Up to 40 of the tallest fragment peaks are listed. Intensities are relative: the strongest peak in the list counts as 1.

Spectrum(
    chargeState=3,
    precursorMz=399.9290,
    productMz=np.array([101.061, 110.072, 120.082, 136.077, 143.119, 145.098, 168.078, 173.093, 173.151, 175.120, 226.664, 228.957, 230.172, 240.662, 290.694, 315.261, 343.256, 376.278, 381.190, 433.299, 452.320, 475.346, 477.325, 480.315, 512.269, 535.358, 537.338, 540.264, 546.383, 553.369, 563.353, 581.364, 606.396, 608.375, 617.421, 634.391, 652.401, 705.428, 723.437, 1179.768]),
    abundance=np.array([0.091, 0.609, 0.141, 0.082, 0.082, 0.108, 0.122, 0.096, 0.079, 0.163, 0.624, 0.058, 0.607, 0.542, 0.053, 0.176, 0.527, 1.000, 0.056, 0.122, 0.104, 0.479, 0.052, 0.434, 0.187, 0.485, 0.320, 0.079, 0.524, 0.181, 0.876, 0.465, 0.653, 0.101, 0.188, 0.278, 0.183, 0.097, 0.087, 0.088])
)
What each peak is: 376.28 is y1 +K(tmt), 475.35 is y2 +V, 546.38 is y3 +A, 617.42 is y4 +A, 343.26 is b1 +(tmt)-L, 480.32 is b2 +H, 240.66 is b2²⁺, 581.36 is b3 +T, 652.40 is b4 +A, 723.44 is b5 +A, 563.35 is b3-H2O, 634.39 is b4-H2O, 705.43 is b5-H2O, 315.26 is a1, 452.32 is a2, 553.37 is a3, 145.10 is TA-CO internal, 173.09 is TA internal, 381.19 is HTAA internal, 110.07 is immonium H, 230.17 is whole tag
Hits: {"(tmt)-LHTAAVK(tmt)": "confident"}
Modified residues: a TMT 6/10/11-plex tag on the N-terminus and a TMT 6/10/11-plex tag on K7; Elemental formula: C49[13C]8H98N12[15N]2O13; Precursor mass error: +0.4 ppm; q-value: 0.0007; Organism: Cupriavidus necator; Order taken from the database: none

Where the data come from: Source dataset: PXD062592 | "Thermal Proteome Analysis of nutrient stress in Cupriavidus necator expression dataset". This sample is of Cupriavidus necator H16 origin. Sample conditions: strain: H16; material: cells. Proteins were subjected to digestion with trypsin. Measured on Q Exactive. Note that fragments of known charge are reported as if singly charged.